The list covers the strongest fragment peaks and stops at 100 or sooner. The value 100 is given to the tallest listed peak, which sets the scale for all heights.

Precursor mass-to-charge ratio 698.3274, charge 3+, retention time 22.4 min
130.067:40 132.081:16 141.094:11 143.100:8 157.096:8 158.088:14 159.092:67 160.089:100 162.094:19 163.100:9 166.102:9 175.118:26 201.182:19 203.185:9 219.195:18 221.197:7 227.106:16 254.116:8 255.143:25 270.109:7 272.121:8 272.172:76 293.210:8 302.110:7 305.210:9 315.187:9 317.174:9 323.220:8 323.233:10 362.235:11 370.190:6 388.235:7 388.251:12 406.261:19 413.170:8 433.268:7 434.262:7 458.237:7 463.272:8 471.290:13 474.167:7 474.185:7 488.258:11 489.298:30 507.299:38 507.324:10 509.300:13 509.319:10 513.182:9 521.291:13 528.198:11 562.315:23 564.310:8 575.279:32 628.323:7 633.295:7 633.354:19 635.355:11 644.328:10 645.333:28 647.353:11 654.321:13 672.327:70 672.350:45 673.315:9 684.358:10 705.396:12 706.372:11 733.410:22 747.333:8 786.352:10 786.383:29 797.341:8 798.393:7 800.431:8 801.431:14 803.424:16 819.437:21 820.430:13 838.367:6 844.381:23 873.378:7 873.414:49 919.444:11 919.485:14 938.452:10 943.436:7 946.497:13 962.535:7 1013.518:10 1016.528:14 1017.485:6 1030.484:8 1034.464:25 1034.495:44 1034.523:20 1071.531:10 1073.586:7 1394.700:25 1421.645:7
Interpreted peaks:
159.092,imm W
175.118,y1
255.143,y2-NH3
272.172,y2
406.261,b1
413.170,internal PEAD
489.298,b2-H2O
507.299,b2
528.198,internal PEADD
575.279,y5
654.321,y6-H2O
672.327,y6
733.410,b4
786.383,y7
873.414,y8
919.485,b6
1034.495,b7
1421.645,b10
Call: [+304.2054]-TTPEADDWSNPSSEPR
Confidence: confident, 99%
Not ruled out: none in contention
Modifications: an iTRAQ 8-plex tag on the N-terminus; Formula: C81[13C]7H133N24[15N]O34; Precursor mass error: -2.3 ppm; Intensity explained: 35%; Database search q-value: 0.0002; Source protein: [Pyruvate dehydrogenase (acetyl-transferring)] kinase isozyme 3, mitochondrial (Pdk3, Q922H2); Location: 382-397; Precursor neutral mass: 2091.960 Da; Order not fixed by the main ion series: P3-E4, A5-D6, S12-E14

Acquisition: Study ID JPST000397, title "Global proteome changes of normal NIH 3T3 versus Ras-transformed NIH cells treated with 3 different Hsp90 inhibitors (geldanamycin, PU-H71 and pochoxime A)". Material from Mus musculus was analysed. Sample details: material: cultured fibroblast cells; time: 24 h treatment; medium: DMEM with 10% fetal bovine serum; mixed in run: normal NIH-3T3 and Ras-transformed NIH-3T3 cells treated with vehicle (DMSO), geldanamycin, PU-H71 or pochoxime A. The protease used was trypsin. Source instrument: TripleTOF 5600.